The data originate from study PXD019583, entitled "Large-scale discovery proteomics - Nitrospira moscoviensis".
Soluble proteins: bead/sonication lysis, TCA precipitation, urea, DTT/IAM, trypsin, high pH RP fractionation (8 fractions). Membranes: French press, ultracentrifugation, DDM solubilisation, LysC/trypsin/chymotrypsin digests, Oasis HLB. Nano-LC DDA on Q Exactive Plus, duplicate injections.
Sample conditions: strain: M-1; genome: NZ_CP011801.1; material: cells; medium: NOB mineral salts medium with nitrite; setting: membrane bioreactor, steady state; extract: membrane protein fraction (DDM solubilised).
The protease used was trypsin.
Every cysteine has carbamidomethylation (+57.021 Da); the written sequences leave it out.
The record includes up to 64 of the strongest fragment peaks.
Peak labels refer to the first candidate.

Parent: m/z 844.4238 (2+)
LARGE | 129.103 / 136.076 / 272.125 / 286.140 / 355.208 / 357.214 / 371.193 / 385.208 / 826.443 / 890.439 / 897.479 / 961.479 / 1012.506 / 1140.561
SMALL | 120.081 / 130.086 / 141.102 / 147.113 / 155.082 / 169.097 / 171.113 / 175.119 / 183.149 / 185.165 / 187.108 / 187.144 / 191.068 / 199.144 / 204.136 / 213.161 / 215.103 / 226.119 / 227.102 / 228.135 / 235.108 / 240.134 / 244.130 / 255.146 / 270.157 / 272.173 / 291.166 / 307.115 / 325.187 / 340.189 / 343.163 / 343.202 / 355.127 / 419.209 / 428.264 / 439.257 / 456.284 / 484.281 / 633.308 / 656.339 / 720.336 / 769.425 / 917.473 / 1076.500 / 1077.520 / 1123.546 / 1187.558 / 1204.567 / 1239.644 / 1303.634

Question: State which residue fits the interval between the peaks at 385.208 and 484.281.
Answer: Peak-to-peak difference 99.073; matches valine (V), residue mass 99.068.

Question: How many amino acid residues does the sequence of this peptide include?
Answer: 16 residues long.

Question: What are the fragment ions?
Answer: 171.113 -> b2, 175.119 -> y1, 255.146 -> y2-NH3, 272.125 -> int GDV, 272.173 -> y2, 286.140 -> b3, 343.163 -> int VQD, 355.208 -> y3-CH4SO, 357.214 -> a4, 371.193 -> int GDVV, 385.208 -> b4, 419.209 -> y3, 456.284 -> a5, 484.281 -> b5, 633.308 -> y5, 656.339 -> y6-CH4SO, 720.336 -> y6, 769.425 -> y7-CH4SO, 826.443 -> y8-CH4SO, 890.439 -> y8, 897.479 -> y9-CH4SO, 961.479 -> y9, 1012.506 -> y10-CH4SO, 1076.500 -> y10, 1140.561 -> y11-CH4SO, 1204.567 -> y11, 1303.634 -> y12

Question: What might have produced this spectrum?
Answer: IGDVVQDAGLSVDM[Oxidation]PR
Conf.: 99%

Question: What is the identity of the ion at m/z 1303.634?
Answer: The ion y12 accounts for m/z 1303.634: the last 12 residues (VQDAGLSVDMPR), charge 1+.